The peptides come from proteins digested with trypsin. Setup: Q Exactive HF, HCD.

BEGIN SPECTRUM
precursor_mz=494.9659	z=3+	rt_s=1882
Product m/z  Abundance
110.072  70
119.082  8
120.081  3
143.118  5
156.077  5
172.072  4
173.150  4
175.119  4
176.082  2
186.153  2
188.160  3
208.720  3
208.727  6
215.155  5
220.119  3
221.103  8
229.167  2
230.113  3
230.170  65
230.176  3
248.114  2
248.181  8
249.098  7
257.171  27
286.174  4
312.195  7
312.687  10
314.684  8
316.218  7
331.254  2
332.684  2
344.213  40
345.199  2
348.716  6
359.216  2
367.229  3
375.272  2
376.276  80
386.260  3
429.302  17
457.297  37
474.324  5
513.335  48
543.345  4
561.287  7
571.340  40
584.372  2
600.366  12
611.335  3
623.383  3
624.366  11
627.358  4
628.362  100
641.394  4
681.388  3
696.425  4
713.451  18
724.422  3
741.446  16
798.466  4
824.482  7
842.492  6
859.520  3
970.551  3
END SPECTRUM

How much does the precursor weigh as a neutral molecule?
1481.876 Da, the result of (m/z minus 1.00728) times 3.

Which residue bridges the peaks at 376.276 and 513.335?
Difference 137.059, in line with histidine (H) (residue mass 137.059).

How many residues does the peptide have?
9 residues long.

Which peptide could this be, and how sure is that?
(+229.16)-NINGITQHK(+229.16) - almost certain, 99%

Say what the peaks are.
110.072 (Imm-H); 172.072 (internal-NG); 230.113 (internal-TQ); 230.170 (cleaved tag); 257.171 (y_2^2); 312.687 (y_3-NH3^2); 316.218 (a_1); 344.213 (b_1); 376.276 (y_1); 429.302 (a_2); 457.297 (b_2); 513.335 (y_2); 543.345 (a_3); 571.340 (b_3); 600.366 (a_4); 611.335 (b_4-NH3); 623.383 (y_3-H2O); 624.366 (y_3-NH3); 628.362 (b_4); 641.394 (y_3); 713.451 (a_5); 724.422 (b_5-NH3); 741.446 (b_5); 824.482 (b_6-H2O); 842.492 (b_6); 970.551 (b_7)

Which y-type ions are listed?
y1, y2 and y3.

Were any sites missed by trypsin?
None were missed.